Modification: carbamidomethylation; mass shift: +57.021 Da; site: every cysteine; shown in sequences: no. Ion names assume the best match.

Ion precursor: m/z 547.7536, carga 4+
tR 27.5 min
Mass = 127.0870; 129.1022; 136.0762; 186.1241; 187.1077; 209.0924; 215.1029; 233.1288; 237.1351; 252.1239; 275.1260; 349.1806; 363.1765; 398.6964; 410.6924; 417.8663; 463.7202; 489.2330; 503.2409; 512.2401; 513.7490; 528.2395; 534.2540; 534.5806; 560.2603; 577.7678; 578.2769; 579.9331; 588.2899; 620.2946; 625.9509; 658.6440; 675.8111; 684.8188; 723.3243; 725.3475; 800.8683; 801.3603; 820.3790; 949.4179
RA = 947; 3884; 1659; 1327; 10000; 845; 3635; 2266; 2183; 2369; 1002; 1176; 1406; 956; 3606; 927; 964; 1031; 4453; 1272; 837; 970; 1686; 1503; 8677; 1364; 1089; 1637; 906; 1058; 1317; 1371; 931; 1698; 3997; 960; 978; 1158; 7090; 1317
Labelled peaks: 503.2409 (y4); 252.1239 (y4 2+); 560.2603 (y5); 723.3243 (y6); 820.3790 (y7); 410.6924 (y7 2+); 949.4179 (y8); 800.8683 (y14 2+); 579.9331 (y15 3+); 658.6440 (y17 3+); 215.1029 (b2); 588.2899 (b5); 725.3475 (b6); 363.1765 (b6 2+); 398.6964 (b7 2+); 620.2946 (b11 2+); 684.8188 (b12 2+); 489.2330 (b13 3+); 675.8111 (b12-H2O 2+); 187.1077 (a2); 186.1241 (internal-GK); 237.1351 (internal-VH); 275.1260 (internal-HH); 136.0762 (immonium Y)
Best hit: DVVHHHAEEGKEPYGPACR, 0.99
PTMs: only the fixed ones; Elemental formula: C93H138N30O30S; Calculated monoisotopic mass: 2186.9916 Da; Precursor mass error: -2.9 ppm; Explained intensity: 74%; Cleavages seen: 10 of 18; Protein: ubiquitinyl hydrolase 1 (LOC113498786, A0A7E5W283); Protein positions: 1561-1579; Precursor neutral mass: 2186.985 Da

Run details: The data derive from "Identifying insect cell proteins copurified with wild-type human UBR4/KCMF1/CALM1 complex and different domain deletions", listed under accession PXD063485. The sample was taken from Trichoplusia ni. Recorded for this sample: strain: High Five cells; material: purified recombinant human UBR4/KCMF1/CALM1 complex with copurified insect proteins; extract: HisTrap affinity and size-exclusion purification. Cleaved with Asp-N. Instrument: Orbitrap Exploris 480; fragmentation: HCD.